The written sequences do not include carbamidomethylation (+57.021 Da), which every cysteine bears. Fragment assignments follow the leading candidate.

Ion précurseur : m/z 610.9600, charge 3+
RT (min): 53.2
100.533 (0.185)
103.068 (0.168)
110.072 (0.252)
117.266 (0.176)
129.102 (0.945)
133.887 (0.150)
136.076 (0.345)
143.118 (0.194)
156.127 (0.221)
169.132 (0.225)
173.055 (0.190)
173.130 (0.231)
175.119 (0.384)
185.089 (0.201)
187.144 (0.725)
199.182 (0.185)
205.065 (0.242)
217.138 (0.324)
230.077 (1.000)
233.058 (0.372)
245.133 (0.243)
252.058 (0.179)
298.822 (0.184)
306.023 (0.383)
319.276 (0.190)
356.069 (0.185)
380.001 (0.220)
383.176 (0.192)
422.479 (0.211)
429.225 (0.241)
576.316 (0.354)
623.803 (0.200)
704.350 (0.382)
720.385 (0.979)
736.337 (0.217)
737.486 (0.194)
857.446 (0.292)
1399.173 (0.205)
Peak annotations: 175.119 is y1 | 720.385 is y6 | 857.446 is y7 | 429.225 is y7^2 | 623.803 is y10^2 | 173.055 is b2 | 230.077 is b3 | 736.337 is y12-NH3^2 | 110.072 is imm H
Proposed peptide: DGGLQNM(ox)ELHGMIMLR, fairly high
Modified residues: oxidation on M7; Bonds covered: 6 of 15; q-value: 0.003; Protein's organism: Homo sapiens

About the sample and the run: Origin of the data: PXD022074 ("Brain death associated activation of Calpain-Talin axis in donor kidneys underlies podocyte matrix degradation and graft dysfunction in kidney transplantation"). Sampled organism(s): Homo sapiens. Experimental condition: run type: fraction series; material: kidney cortex biopsy, pooled; fraction: gel slice 12. For digestion, trypsin was used. The instrument was Q Exactive HF.